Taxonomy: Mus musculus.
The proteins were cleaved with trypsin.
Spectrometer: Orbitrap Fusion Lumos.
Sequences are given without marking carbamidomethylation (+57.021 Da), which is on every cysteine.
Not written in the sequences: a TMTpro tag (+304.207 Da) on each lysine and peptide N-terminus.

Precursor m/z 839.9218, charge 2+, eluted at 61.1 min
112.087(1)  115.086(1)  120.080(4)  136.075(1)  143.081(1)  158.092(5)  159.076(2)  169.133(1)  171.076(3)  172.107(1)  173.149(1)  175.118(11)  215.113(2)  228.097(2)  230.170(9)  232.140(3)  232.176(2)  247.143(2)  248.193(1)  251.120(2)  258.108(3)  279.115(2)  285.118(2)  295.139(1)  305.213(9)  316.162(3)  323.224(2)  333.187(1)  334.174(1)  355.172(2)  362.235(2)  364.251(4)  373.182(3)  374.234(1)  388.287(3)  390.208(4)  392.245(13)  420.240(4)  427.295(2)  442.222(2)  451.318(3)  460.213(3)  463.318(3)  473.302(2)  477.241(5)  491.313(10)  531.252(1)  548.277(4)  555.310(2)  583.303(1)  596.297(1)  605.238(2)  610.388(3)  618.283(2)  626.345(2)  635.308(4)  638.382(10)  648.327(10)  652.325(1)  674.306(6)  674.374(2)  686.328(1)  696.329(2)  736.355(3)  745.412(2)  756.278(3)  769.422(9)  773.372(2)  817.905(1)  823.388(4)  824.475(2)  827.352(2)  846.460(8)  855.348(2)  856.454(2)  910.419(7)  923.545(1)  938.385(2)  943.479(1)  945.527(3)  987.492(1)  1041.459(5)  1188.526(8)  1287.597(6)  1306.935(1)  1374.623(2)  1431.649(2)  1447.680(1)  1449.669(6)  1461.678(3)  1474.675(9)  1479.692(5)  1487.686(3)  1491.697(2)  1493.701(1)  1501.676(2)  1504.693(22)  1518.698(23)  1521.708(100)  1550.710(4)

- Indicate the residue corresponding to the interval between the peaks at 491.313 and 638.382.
  The two peaks differ by 147.069; this matches phenylalanine (F), residue mass 147.068.

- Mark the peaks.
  [(175.118, "y1 +R"), (232.140, "y2 +G"), (333.187, "y3 +T"), (390.208, "y4 +G"), (477.241, "y5 +S"), (548.277, "y6 +A"), (635.308, "y7 +S"), (736.355, "y8 +T"), (823.388, "y9 +S"), (910.419, "y10 +S"), (1041.459, "y11 +M"), (1188.526, "y12 +F"), (1287.597, "y13 +V"), (392.245, "b1 +S"), (491.313, "b2 +V"), (638.382, "b3 +F"), (769.422, "b4 +M"), (856.454, "b5 +S"), (943.479, "b6 +S"), (158.092, "y1-NH3"), (215.113, "y2-NH3"), (316.162, "y3-NH3"), (373.182, "y4-NH3"), (460.213, "y5-NH3"), (531.252, "y6-NH3"), (618.283, "y7-NH3"), (473.302, "b2-H2O"), (364.251, "a1"), (463.318, "a2"), (610.388, "a3"), (112.087, "Imm-R-NH3"), (120.080, "Imm-F"), (305.213, "tag ion")]

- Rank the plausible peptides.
  SVFMSSTSASGTGR (prob. 0.99)

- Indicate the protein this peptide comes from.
  E3 UFM1-protein ligase 1 (Ufl1, Q8CCJ3), residues 519 to 532.

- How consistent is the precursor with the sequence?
  Using the theoretical m/z of 839.9231, one obtains an error of -1.6 ppm.

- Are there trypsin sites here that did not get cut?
  The peptide contains none.